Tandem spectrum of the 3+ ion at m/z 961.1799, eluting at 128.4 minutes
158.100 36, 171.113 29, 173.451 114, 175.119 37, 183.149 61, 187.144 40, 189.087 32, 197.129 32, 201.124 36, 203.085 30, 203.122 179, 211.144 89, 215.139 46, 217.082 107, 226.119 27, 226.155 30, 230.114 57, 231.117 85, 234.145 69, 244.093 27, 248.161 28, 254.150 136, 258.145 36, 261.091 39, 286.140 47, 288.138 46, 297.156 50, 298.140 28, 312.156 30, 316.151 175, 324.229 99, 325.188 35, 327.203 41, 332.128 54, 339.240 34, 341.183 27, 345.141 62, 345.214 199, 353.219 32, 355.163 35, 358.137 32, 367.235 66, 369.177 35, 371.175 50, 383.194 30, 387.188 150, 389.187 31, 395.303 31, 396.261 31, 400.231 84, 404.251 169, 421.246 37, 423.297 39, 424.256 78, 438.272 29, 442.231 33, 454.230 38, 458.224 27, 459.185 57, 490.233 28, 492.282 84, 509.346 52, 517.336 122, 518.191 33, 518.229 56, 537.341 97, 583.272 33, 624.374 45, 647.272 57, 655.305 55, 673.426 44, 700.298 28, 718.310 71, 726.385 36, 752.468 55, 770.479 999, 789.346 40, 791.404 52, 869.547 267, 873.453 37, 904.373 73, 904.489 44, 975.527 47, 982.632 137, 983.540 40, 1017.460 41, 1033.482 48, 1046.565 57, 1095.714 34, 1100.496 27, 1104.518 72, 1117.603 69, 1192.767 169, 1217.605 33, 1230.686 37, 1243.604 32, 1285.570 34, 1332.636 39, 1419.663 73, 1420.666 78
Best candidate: TDVAMEAADITITQDNPLLVPGVIGLSK
Confidence: secure
Mods: none | Theoretical neutral mass: 2880.5154 Da | Share of listed intensity explained: 65% | Cleavages seen: 19 of 27 | Source protein: Heavy metal translocating P-type ATPase (HMPREF0397_1123, D5RD38)
Peak assignments: internal VA 171.113 | internal PL-CO 183.149 | internal IT-CO 187.144 | a2 189.087 | internal VP 197.129 | internal LS 201.124 | internal AM 203.085 | internal PL 211.144 | internal IT 215.139 | b2 217.082 | internal TQ 230.114 | y2 234.145 | internal QD 244.093 | internal VPG 254.150 | internal GLS 258.145 | internal ME 261.091 | internal DVA 286.140 | b3-H2O 298.140 | b3 316.151 | internal PLL 324.229 | internal NPL 325.188 | internal GVIG 327.203 | internal AME 332.128 | internal TQD 345.141 | internal VPGV 353.219 | internal QDN 358.137 | internal LVPG 367.235 | b4-H2O 369.177 | b4 387.188 | y4 404.251 | internal PLLV 423.297 | internal PGVIG 424.256 | internal NPLL 438.272 | internal ITQD 458.224 | internal TQDN 459.185 | a5 490.233 | y5 517.336 | b5 518.229 | internal PGVIGL 537.341 | b6 647.272 | y7 673.426 | b7-H2O 700.298 | b7 718.310 | y8-H2O 752.468 | y8 770.479 | b8 789.346 | y9 869.547 | b9 904.373 | y10 982.632 | b10 1017.460 | y11 1095.714 | b11-H2O 1100.496 | y12 1192.767 | b13 1332.636

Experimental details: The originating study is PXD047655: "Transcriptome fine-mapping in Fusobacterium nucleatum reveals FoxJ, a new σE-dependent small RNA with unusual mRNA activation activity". The sample is from Fusobacterium nucleatum subsp. nucleatum ATCC 23726. Proteins were digested with trypsin. The measurements used Orbitrap Fusion as the mass spectrometer and HCD for fragmentation.